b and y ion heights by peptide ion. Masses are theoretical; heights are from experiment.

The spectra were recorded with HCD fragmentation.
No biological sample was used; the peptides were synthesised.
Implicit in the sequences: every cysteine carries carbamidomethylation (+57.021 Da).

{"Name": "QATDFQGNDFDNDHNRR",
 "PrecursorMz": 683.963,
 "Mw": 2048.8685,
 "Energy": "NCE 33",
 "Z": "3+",
 "mz": [175.12,200.10,291.66,301.15,406.20,416.18,537.25,563.25,582.32,594.76,651.78,680.29,691.30,744.32,748.33,811.39,817.86,862.37,875.37,925.89,961.41,1073.49,1188.51,1302.56,1359.58,1487.64,1634.71],
 "intensity": [81,15,48,9,37,10,48,11,31,7,12,100,15,37,18,7,67,17,31,65,13,22,70,32,40,21,27],
 "ann": ["y1","b2","y4^2","b3","y6^2","b4","y8^2","b5","y4","y9^2","y10^2","y11^2","b6","y12^2","b7","y6","y13^2","b8","y14^2","y15^2","y16^2","y8","y9","y10","y11","y12","y13"]}

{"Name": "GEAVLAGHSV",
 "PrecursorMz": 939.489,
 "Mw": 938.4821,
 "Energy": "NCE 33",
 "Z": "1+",
 "mz": [187.07,258.11,342.18,357.18,399.20,470.24,541.30,583.32,598.32,682.39,735.38,753.43,822.41],
 "intensity": [25,99,100,42,77,81,12,52,14,13,67,15,34],
 "ann": ["b2","b3","y3","b4","y4","y5","b6","y6","b7","y7","b8","y8","b9"]}

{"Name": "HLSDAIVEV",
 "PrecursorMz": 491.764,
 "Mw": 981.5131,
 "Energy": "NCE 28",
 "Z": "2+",
 "mz": [118.09,247.13,251.15,319.17,338.18,346.20,368.70,453.21,524.25,637.33,736.40,865.44],
 "intensity": [25,13,11,2,2,5,4,4,40,100,50,17],
 "ann": ["y1","y2","b2","b6^2","b3","y3","b7^2","b4","b5","b6","b7","b8"]}

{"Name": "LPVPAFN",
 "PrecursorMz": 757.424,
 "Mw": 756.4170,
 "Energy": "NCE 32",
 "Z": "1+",
 "mz": [133.06,211.14,280.13,310.21,351.17,407.27,448.22,478.30,547.29,625.37,644.34],
 "intensity": [4,21,39,6,5,4,100,6,5,5,4],
 "ann": ["y1","b2","y2","b3","y3","b4","y4","b5","y5","b6","y6"]}

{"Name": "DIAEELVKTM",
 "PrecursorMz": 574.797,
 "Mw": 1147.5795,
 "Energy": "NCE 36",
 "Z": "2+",
 "mz": [150.06,229.12,251.11,300.16,379.20,429.20,478.27,558.24,591.35,671.32,720.40,770.39,849.44,920.48,999.54],
 "intensity": [31,100,47,32,68,10,16,10,8,7,12,2,8,20,2],
 "ann": ["y1","b2","y2","b3","y3","b4","y4","b5","y5","b6","y6","b7","y7","y8","b9"]}

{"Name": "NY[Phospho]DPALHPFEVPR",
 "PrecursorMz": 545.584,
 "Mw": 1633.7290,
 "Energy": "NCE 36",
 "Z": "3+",
 "mz": [175.12,272.17,358.08,371.24,372.71,441.24,473.11,500.28,581.82,641.20,647.35,744.40,881.46,994.55,1065.58],
 "intensity": [10,9,8,10,20,12,7,13,17,3,16,100,21,10,2],
 "ann": ["y1","y2","b2","y3","y6^2","y7^2","b3","y4","y10^2","b5","y5","y6","y7","y8","y9"]}

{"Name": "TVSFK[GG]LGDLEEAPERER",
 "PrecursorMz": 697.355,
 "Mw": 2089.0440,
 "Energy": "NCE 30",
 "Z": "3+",
 "mz": [175.12,201.12,230.63,288.16,343.68,379.20,443.72,460.26,564.79,622.30,650.81,677.36,686.36,707.35,757.40,790.45,828.42,886.44,901.96,945.47,1128.56],
 "intensity": [5,16,1,5,1,6,3,2,18,3,45,2,2,58,3,1,34,1,20,100,5],
 "ann": ["y1","b2","y3^2","b3","y5^2","y6^2","y7^2","y3","y9^2","y10^2","y11^2","b5","y5","y12^2","y6","b6","y13^2","y7","y14^2","y15^2","y9"]}

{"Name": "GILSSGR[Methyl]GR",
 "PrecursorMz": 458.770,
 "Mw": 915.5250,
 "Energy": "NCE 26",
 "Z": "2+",
 "mz": [171.11,284.20,317.17,343.20,373.72,430.26,459.28,633.34,746.43],
 "intensity": [3,1,1,3,4,1,100,2,1],
 "ann": ["b2","b3","y6^2","b7^2","y7^2","y8^2","y4","y6","y7"]}

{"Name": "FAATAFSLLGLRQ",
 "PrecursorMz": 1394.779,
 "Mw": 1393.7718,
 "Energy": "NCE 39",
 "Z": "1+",
 "mz": [147.08,219.11,290.15,303.18,391.20,462.23,473.28,586.37,609.30,696.34,699.45,786.48,809.42,933.55,1004.59,1248.71],
 "intensity": [17,100,62,27,54,52,25,18,20,13,19,14,9,10,18,41],
 "ann": ["y1","b2","b3","y2","b4","b5","y4","y5","b6","b7","y6","y7","b8","y8","y9","b12"]}